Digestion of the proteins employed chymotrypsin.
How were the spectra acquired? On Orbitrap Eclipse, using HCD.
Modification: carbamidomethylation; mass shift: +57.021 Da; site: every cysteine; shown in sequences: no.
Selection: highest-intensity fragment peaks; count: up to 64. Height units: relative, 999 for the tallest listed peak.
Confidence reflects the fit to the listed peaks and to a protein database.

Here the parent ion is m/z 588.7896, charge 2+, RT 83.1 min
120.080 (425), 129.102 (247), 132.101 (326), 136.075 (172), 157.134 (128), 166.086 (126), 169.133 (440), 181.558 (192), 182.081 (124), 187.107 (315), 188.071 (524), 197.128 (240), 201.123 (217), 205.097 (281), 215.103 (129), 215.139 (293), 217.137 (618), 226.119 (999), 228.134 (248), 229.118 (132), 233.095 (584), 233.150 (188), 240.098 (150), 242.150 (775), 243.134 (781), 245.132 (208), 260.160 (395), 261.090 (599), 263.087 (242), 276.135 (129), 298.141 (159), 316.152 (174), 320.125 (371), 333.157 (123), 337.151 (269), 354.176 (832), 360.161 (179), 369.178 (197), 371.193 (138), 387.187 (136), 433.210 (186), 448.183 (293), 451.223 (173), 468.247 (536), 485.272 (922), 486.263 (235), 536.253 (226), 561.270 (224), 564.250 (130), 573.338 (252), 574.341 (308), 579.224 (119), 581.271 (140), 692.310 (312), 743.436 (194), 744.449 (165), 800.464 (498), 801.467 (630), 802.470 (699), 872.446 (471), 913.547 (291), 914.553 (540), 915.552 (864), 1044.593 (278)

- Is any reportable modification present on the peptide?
  No modification to report.

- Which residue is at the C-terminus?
  Leucine or isoleucine, i.e. L/I.

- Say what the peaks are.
  imm F = 120.08 | y1 = 132.10 | a2 = 217.14 | y2-H2O = 242.15 | y2-NH3 = 243.13 | b2 = 245.13 | y2 = 260.16 | int DGF = 320.13 | int GFQ = 333.16 | int QPQ = 354.18 | b3 = 360.16 | y3-NH3 = 371.19 | int DGFQ = 448.18 | y4-NH3 = 468.25 | y4 = 485.27 | a5 = 536.25 | b5 = 564.25 | b6 = 692.31

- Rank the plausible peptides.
  LMDGFQPQQL
Assignment confidence: 0.99
Other candidates: none

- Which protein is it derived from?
  Rab-like protein 2A (RABL2A, Q9UBK7), residues 42 to 51; number of other genes with the same peptide: 1.

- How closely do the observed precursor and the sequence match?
  From the calculated m/z, 588.7895, an error of +0.1 ppm follows.

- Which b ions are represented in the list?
  b2, b3, b5 and b6.